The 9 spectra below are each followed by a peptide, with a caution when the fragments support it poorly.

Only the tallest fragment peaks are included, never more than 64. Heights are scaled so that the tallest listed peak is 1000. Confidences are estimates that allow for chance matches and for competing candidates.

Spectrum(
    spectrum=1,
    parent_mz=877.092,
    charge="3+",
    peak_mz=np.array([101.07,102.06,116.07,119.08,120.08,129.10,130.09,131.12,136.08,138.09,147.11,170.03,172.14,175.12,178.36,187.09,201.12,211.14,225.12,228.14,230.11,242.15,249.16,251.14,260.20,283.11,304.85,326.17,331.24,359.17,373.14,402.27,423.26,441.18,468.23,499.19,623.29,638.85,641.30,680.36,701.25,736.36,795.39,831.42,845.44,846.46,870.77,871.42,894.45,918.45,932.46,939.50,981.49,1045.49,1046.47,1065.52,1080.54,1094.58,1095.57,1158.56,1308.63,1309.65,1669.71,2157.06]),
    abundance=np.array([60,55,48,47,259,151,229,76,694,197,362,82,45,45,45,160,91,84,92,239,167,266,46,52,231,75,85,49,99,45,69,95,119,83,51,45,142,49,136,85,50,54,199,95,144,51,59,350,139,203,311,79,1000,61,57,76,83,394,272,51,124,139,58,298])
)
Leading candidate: no peptide assigned

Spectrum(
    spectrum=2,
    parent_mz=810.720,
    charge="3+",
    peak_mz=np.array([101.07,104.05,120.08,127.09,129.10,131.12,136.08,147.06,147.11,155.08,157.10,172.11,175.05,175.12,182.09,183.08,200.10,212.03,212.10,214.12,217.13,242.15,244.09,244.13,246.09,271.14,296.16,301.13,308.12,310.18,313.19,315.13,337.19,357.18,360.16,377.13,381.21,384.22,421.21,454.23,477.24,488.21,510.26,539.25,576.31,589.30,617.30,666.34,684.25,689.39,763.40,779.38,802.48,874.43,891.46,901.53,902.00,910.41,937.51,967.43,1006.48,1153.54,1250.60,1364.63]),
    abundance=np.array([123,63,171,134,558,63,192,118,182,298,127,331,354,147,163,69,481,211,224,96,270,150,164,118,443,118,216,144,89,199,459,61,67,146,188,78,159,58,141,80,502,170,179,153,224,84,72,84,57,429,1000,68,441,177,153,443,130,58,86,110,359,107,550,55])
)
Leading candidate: C[+71.0371]AMSGYLLGVNPFDQPGVEAYK
Chance of being right: 0.90
Peak annotations:
m/z 101.07: imm. Q
m/z 104.05: imm. M
m/z 120.08: imm. F
m/z 129.10: y_1-H2O
m/z 136.08: imm. Y
m/z 147.06: a_1
m/z 147.11: y_1
m/z 246.09: b_2
m/z 271.14: GVN internal
m/z 296.16: y_5-H2O++
m/z 308.12: SGY internal
m/z 310.18: y_2
m/z 357.18: GVEA internal
m/z 360.16: PFD internal
m/z 377.13: b_3
m/z 381.21: y_3
m/z 384.22: LGVN internal
m/z 454.23: PGVEA internal
m/z 488.21: PFDQ internal
m/z 510.26: y_4
m/z 617.30: y_11-NH3++
m/z 666.34: y_6
m/z 684.25: b_6
m/z 763.40: y_7
m/z 874.43: y_8-NH3
m/z 891.46: y_8
m/z 910.41: b_8
m/z 967.43: b_9
m/z 1006.48: y_9
m/z 1153.54: y_10
m/z 1250.60: y_11
m/z 1364.63: y_12

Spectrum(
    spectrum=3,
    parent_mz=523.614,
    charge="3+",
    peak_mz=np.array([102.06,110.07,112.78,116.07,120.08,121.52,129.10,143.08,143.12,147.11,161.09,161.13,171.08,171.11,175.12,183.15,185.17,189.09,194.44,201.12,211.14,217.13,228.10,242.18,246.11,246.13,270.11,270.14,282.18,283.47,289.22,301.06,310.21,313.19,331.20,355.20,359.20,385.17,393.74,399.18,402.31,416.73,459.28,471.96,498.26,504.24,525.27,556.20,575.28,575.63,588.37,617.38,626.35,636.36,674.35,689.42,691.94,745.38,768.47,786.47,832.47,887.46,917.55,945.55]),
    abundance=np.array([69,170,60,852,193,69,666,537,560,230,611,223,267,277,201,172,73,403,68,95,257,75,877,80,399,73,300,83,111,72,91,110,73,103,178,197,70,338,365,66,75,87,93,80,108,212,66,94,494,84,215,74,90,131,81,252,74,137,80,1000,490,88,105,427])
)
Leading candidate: LSVPGDIAAAVAE[Methyl]ADR
Chance of being right: 0.25
Next best: LSVPGDIAAAVAEAD[Methyl]R, probability 0.15; something unlisted, probability 0.60
The doubt is over which residue is modified.
Peak annotations under the best match:
m/z 175.12: y_1
m/z 201.12: b_2
m/z 282.18: b_3-H2O
m/z 504.24: y_4
m/z 575.28: y_5
m/z 674.35: y_6
m/z 887.46: y_9

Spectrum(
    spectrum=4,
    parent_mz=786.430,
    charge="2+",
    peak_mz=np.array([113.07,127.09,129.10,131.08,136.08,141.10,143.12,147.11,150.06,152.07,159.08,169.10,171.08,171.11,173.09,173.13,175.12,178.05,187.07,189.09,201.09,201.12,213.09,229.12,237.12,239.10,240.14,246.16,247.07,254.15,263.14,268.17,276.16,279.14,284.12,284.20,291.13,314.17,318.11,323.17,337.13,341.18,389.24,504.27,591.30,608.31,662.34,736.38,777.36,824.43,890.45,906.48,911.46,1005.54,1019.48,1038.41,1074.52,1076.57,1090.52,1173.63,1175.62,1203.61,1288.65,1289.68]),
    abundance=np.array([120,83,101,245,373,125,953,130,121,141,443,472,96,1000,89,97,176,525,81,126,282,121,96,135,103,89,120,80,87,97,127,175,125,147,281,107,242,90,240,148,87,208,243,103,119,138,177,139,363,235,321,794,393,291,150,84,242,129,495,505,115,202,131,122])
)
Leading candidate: none found

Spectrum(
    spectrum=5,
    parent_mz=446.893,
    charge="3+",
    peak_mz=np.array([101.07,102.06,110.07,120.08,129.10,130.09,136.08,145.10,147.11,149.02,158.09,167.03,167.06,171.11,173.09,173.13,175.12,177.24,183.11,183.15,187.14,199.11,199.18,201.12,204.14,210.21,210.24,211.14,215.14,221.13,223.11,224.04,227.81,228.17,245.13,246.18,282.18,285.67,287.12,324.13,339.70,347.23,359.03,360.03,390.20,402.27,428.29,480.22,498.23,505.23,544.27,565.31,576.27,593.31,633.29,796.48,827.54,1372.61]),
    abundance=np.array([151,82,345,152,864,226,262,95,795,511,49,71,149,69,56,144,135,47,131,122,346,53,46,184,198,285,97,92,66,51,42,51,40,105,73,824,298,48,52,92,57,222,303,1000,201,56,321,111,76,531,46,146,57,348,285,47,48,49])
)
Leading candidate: GEHVGLIGAN[Deamidated]GEGK
Chance of being right: 0.99
Peak annotations:
m/z 102.06: imm. E
m/z 110.07: imm. H
m/z 129.10: y_1-H2O
m/z 130.09: y_1-NH3
m/z 147.11: y_1
m/z 204.14: y_2
m/z 324.13: b_3
m/z 390.20: y_4
m/z 480.22: b_5
m/z 505.23: y_5
m/z 565.31: a_6
m/z 576.27: y_6
m/z 593.31: b_6
m/z 633.29: y_7

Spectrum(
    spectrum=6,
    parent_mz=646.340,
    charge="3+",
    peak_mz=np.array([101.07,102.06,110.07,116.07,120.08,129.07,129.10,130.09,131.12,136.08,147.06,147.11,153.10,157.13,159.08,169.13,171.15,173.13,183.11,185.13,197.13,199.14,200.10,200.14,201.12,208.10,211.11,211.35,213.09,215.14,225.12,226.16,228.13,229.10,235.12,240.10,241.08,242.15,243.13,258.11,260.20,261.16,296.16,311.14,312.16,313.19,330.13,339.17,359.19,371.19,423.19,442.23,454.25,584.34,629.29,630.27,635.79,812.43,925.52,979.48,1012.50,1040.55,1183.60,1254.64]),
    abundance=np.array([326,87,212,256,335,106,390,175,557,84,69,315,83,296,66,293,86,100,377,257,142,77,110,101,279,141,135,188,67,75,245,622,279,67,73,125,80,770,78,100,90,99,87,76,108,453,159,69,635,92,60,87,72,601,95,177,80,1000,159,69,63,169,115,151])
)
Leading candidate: LQALEQAE[Methyl]DLPMPKPDK
Chance of being right: 0.85
Next best: something unlisted, probability 0.15
Peak annotations:
m/z 101.07: imm. Q
m/z 102.06: imm. E
m/z 129.10: y_1-H2O
m/z 130.09: y_1-NH3
m/z 147.11: y_1
m/z 225.12: b_2-NH3
m/z 242.15: b_2
m/z 296.16: b_3-NH3
m/z 313.19: b_3
m/z 330.13: AE[Methyl]D internal
m/z 359.19: y_3
m/z 442.23: QALE internal
m/z 454.25: PMPK internal
m/z 584.34: y_5
m/z 812.43: y_7
m/z 925.52: y_8
m/z 1012.50: b_9
m/z 1040.55: y_9
m/z 1183.60: y_10
m/z 1254.64: y_11

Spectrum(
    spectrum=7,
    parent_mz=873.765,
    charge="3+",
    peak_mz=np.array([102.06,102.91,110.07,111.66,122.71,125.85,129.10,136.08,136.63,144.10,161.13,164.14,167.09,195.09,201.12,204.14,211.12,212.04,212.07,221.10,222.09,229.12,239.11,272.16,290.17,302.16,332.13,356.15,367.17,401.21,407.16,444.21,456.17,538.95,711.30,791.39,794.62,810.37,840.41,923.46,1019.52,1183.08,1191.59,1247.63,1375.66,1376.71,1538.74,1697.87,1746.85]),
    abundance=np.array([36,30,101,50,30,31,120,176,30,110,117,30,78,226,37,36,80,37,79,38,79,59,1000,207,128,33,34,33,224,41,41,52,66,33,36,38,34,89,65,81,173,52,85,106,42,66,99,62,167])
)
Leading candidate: THQSQEVISAYQDLTKEELEE[Methyl]K
Chance of being right: 0.40
Next best: something unlisted, probability 0.60
Peak annotations:
m/z 102.06: imm. E
m/z 110.07: imm. H
m/z 129.10: y_1-H2O
m/z 136.08: imm. Y
m/z 201.12: IS internal
m/z 211.12: a_2
m/z 221.10: b_2-H2O
m/z 239.11: b_2
m/z 272.16: y_2-H2O
m/z 290.17: y_2
m/z 356.15: b_6++
m/z 367.17: b_3
m/z 401.21: y_3-H2O
m/z 711.30: b_6
m/z 810.37: b_7
m/z 840.41: y_14-NH3++
m/z 923.46: b_8
m/z 1019.52: y_8
m/z 1247.63: y_10
m/z 1538.74: y_12

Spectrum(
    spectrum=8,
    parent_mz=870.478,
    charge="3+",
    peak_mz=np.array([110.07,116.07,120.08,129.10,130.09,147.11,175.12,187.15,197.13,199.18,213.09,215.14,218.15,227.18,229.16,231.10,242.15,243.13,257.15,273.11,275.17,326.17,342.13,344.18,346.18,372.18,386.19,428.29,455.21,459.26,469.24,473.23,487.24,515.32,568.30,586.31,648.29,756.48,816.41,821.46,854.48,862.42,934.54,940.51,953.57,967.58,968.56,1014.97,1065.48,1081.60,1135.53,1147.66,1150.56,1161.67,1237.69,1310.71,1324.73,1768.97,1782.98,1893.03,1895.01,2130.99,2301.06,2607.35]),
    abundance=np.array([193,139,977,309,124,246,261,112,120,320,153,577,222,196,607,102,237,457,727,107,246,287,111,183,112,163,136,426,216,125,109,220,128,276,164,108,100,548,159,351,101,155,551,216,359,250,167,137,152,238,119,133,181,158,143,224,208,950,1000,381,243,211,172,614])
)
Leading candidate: IEETLIQPTFIYGHPVE[Methyl]ISPLAK
Chance of being right: 0.60
Next best: something unlisted, probability 0.40
Peak annotations:
m/z 110.07: imm. H
m/z 120.08: imm. F
m/z 129.10: y_1-H2O
m/z 130.09: y_1-NH3
m/z 147.11: y_1
m/z 215.14: a_2
m/z 218.15: y_2
m/z 243.13: b_2
m/z 344.18: a_3
m/z 346.18: PTF internal
m/z 372.18: b_3
m/z 428.29: y_4
m/z 455.21: b_4-H2O
m/z 473.23: b_4
m/z 515.32: y_5
m/z 568.30: b_5-H2O
m/z 586.31: b_5
m/z 967.58: y_9
m/z 1161.67: y_11
m/z 1324.73: y_12
m/z 1782.98: y_16
m/z 1893.03: y_17-H2O

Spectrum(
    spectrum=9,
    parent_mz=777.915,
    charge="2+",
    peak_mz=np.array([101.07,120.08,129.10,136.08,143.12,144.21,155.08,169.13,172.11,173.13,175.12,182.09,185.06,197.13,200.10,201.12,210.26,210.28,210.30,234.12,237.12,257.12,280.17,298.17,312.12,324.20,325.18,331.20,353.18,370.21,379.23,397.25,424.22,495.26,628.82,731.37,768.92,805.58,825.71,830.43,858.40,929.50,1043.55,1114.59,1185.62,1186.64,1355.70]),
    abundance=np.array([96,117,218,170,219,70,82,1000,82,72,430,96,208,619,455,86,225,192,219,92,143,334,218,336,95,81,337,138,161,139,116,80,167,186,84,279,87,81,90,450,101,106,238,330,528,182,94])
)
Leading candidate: QAGIAANVVAE[Methyl]INDR
Chance of being right: 0.55
Next best: QAGIAANVVAEIND[Methyl]R, probability 0.30; something unlisted, probability 0.15
The doubt is over which residue is modified.
Peak annotations under the best match:
m/z 101.07: a_1
m/z 172.11: a_2
m/z 175.12: y_1
m/z 182.09: b_2-H2O
m/z 200.10: b_2
m/z 257.12: b_3
m/z 353.18: b_4-NH3
m/z 370.21: b_4
m/z 424.22: b_5-NH3
m/z 495.26: b_6-NH3
m/z 731.37: y_6
m/z 830.43: y_7
m/z 929.50: y_8
m/z 1043.55: y_9
m/z 1114.59: y_10
m/z 1185.62: y_11

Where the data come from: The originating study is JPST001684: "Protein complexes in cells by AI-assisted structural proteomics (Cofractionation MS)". This one is from Bacillus subtilis subsp. subtilis str. 168. The enzyme used for digestion was trypsin. Acquisition was done on Q Exactive.